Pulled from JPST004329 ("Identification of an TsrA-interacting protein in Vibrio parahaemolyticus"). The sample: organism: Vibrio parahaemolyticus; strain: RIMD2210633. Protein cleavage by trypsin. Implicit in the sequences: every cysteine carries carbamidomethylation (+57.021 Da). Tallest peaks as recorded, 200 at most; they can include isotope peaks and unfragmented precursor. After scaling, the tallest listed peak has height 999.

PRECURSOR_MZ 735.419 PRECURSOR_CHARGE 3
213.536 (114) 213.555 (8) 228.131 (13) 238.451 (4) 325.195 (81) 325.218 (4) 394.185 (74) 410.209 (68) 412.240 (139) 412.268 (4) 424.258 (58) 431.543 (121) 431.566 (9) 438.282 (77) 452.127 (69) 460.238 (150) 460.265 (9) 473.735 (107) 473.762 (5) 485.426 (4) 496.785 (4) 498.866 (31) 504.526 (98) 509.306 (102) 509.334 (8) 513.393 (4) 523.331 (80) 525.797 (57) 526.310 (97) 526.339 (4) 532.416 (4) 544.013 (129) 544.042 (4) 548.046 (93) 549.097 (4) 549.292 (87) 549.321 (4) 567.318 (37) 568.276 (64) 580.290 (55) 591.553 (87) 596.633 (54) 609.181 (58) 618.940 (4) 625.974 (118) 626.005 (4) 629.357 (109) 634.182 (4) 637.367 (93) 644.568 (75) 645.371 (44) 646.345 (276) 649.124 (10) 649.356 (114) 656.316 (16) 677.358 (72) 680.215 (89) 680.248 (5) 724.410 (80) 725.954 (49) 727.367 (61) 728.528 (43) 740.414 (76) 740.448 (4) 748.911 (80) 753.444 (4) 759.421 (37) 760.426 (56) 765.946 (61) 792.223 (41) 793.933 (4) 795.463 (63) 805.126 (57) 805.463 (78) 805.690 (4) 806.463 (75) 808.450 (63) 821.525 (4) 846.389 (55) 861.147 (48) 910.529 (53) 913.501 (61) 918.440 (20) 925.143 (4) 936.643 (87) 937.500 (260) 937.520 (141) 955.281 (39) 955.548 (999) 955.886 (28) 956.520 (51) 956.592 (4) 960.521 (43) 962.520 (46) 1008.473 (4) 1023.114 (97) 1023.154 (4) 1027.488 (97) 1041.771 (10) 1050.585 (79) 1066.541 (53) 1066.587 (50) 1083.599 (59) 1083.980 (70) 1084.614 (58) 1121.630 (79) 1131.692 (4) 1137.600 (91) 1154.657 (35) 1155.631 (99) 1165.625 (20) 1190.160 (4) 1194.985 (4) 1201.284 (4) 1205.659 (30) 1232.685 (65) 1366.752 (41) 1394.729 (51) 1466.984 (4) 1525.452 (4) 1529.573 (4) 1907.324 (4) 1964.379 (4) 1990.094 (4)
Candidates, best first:
1. PINVVNSVNLAQPVIPESSVK, probability 99%
Modified residues: none | Monoisotopic mass: 2203.2212 Da | Bond coverage: 12 of 20 | Order not fixed by the main ion series: P1-N3, V8-N9, P13-V14, E17-K21
Assignments: y5 at 549.292, y6 at 646.345, y7 at 759.421, y9 at 955.548, y10 at 1083.599, y11 at 1154.657, b3 at 325.195, b4 at 424.258, b5 at 523.331, b6 at 637.367, b7 at 724.410, b9 at 937.520, b10 at 1050.585, b11 at 1121.630, y10-NH3 at 1066.587, y11-NH3 at 1137.600, b12-NH3 at 1232.685